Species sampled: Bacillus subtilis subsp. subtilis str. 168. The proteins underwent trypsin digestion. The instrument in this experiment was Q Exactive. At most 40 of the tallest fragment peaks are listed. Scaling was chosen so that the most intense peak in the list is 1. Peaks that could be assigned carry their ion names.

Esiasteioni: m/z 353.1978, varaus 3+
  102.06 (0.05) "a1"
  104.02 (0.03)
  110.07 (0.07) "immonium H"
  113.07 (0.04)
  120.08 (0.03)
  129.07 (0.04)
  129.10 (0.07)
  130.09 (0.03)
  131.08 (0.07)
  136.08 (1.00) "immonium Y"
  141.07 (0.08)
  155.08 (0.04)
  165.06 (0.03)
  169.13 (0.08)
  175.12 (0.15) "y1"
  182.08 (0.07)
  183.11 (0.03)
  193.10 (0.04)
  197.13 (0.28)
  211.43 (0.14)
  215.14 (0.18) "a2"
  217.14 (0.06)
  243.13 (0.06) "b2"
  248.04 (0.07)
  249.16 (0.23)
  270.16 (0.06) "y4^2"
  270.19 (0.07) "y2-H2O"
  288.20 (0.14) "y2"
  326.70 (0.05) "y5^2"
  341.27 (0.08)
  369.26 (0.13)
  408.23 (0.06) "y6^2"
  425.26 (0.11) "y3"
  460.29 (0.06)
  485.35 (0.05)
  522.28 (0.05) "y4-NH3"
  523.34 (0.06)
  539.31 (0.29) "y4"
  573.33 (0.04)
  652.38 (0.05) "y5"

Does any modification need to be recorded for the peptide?
No, none.

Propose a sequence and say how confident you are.
ELYINHLR (near certain)